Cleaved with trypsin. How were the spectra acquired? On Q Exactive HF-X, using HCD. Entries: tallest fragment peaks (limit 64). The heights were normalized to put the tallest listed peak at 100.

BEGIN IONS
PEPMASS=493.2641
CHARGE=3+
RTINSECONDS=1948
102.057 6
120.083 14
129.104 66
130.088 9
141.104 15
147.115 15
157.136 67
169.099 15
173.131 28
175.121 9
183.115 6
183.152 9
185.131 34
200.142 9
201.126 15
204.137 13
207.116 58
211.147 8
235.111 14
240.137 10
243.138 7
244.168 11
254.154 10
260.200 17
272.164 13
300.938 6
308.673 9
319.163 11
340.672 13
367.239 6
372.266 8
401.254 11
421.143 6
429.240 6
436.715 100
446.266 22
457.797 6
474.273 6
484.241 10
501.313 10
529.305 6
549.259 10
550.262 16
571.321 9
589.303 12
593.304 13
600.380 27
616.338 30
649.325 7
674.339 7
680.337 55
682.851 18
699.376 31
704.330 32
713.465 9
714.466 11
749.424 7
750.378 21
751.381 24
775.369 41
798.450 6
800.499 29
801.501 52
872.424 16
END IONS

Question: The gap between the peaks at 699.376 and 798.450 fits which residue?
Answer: The gap amounts to 99.074; the matching residue is valine (V) at residue mass 99.068.

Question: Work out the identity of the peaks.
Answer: {"y1 +K": 147.115, "y2 +I": 260.200, "y4 +GE": 446.266, "y5 +M(ox)": 593.304, "y6 +S": 680.337, "y6²⁺": 340.672, "b2 +AK": 200.142, "b5 +LEE": 571.321, "b7 +AG": 699.376, "b8 +V": 798.450, "y1-H2O": 129.104, "y1-NH3": 130.088, "y4-NH3": 429.240, "y5-CH4SO": 529.305, "y6-CH4SO": 616.338, "y6-CH4SO²⁺": 308.673, "b2-NH3": 183.115, "imm. E": 102.057}

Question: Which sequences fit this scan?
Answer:
1. AKLEEAGVSM(ox)GEIK - almost certain

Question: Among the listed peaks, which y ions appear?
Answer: y1, y2, y4, y5 and y6.

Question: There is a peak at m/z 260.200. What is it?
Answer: m/z 260.200 is identified as y2, representing the last 2 residues (IK), charge 1+.

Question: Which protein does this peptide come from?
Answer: Phosphoenolpyruvate-protein phosphotransferase (ptsP, A0AB35G1P4, Leuconostoc gelidum), residues 413 to 426 (shared; other genes: 1).